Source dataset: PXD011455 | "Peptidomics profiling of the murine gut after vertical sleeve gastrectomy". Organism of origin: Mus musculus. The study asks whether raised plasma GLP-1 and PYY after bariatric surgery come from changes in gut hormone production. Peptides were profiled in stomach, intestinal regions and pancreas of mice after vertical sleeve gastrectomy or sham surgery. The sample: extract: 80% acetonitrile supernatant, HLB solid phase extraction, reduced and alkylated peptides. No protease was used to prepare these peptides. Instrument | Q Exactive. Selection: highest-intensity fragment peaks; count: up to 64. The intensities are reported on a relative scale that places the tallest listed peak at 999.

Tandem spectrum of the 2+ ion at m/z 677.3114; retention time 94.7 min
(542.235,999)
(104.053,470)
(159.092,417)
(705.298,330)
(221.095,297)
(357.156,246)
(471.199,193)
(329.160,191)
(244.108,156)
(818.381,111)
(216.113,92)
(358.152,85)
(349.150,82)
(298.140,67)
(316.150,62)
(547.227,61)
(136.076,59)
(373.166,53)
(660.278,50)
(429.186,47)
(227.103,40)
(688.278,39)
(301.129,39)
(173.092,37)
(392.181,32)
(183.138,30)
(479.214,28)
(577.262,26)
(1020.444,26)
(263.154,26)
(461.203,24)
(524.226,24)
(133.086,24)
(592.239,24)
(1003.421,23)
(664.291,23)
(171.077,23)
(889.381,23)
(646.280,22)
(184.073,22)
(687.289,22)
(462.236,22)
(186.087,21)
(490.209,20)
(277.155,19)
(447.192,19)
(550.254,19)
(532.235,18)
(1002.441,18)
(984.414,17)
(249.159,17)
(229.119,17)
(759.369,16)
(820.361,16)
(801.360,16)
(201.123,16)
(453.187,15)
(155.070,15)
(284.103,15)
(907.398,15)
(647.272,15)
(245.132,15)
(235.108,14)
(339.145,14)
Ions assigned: immonium M = 104.053, immonium Y = 136.076, immonium W = 159.092, b(2) = 171.077, internal NA = 186.087, internal SL = 201.123, internal GW-CO = 216.113, y(2) = 221.095, internal ID = 229.119, internal AY = 235.108, internal GW = 244.108, internal LM = 245.132, internal YI-CO = 249.159, internal YI = 277.155, internal IDS-H2O = 298.140, internal WN = 301.129, internal IDS = 316.150, a(3) = 329.160, b(3)-H2O = 339.145, internal NAY = 349.150, b(3) = 357.156, internal GWN = 358.152, internal YID = 392.181, internal GWNA = 429.186, internal DSLM = 447.192, b(4)-H2O = 453.187, internal NAYI = 462.236, b(4) = 471.199, internal YIDS = 479.214, b(5)-H2O = 524.226, b(5) = 542.235, b(6)-H2O = 687.289, b(6)-NH3 = 688.278, b(6) = 705.298, b(7)-NH3 = 801.360, b(7) = 818.381, b(9)-NH3 = 1003.421, b(9) = 1020.444
Proposed peptides:
1. (+42.01)-AGWNAYIDSLMA	confident, 99%
Mods: acetylation on the N-terminus
Molecular formula: C61H88N14O19S
Matched intensity: 87%
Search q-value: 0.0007
Protein match: Profilin-1 (Pfn1, P62962)
Species: Mus musculus
Neutral mass: 1352.608 Da
Residues the ladder does not order: A1-G2, D8-S9, M11-A12